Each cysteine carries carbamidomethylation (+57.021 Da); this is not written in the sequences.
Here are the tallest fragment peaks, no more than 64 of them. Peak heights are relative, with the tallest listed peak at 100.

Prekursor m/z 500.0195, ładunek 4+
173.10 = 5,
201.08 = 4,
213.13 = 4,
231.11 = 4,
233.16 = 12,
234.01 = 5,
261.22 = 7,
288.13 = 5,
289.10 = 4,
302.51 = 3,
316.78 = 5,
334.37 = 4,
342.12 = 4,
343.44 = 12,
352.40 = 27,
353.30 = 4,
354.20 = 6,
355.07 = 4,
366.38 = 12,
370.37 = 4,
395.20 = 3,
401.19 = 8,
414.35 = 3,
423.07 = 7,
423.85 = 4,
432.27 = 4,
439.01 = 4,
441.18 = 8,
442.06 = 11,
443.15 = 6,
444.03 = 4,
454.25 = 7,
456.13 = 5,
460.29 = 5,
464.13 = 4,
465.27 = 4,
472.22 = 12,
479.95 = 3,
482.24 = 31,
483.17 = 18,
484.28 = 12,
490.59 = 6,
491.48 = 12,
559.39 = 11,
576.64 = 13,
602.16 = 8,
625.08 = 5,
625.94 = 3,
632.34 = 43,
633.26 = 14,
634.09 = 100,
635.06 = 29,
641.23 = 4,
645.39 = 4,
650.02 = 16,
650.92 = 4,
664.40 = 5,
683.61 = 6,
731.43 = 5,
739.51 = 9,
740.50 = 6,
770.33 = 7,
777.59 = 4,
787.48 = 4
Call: M(ox)IKNEVDM(ox)QVLHLLGPK (firm, 98%)
Calculated mass: 1996.0486 Da | Precursor mass error: +0.2 ppm | Share of listed intensity explained: 36% | Cleavages seen: 7 of 16 | Protein match: Glutamine--tRNA ligase (QARS1, P47897) | Residues: 164-180
Fragment assignments: y11(2+) = 634.09, b5 = 632.34, b5 iso1 = 633.26, y10(2+) = 576.64, b6(2+) = 366.38, a2 = 233.16, b2 = 261.22, b6 = 731.43, y6 = 664.40, y7 = 777.59, y4 = 414.35

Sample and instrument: Sampled organism(s): Homo sapiens. Experimental condition: strain: HEK293T; material: cells; extract: anti-Flag affinity purification eluate, in-gel tryptic digest. Proteins were cut into peptides with trypsin. MS/MS on Orbitrap Fusion Lumos, fragmentation by CID. Fragment masses are of low resolution, good to about 0.5 m/z.